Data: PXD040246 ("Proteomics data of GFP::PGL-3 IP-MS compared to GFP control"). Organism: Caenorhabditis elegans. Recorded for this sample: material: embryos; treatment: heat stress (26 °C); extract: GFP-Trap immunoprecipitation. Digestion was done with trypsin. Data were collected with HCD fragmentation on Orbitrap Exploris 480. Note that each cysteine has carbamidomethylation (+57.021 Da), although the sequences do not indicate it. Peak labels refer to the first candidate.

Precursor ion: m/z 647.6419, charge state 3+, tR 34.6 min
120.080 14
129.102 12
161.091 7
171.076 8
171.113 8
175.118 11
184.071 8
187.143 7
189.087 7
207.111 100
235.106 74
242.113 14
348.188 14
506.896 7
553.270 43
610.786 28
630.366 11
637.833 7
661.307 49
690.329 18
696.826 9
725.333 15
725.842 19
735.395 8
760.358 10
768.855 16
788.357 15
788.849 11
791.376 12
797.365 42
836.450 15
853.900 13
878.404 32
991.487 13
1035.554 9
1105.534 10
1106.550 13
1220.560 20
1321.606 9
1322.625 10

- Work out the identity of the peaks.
  120.080: imm F, 161.091: internal ST-CO, 171.076: internal ST-H2O, 171.113: internal LG, 175.118: y1, 189.087: internal ST, 207.111: a2, 235.106: b2, 348.188: b3, 553.270: y5, 610.786: y11^2, 661.307: y12^2, 690.329: y6, 696.826: y13^2, 725.333: y14^2, 768.855: y15^2, 788.357: y16-H2O^2, 788.849: y16-NH3^2, 791.376: y7, 797.365: y16^2, 853.900: y17^2, 878.404: y8, 991.487: y9, 1105.534: y10, 1220.560: y11, 1321.606: y12

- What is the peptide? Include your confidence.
  SFLGSGATN[Deamidated]NLSTHGSSFR [high]; SFLGSGATNN[Deamidated]LSTHGSSFR [very low]
Too few site-determining ions to place the modification firmly.

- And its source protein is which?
  HTH OST-type domain-containing protein (lotr-1, A5Z2T6), residues 135 to 153.

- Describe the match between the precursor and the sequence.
  Theoretical m/z 647.6414; mass error +0.7 ppm.

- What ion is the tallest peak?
  m/z 207.111 is identified as a2, representing the first 2 residues (SF), charge 1+, minus CO.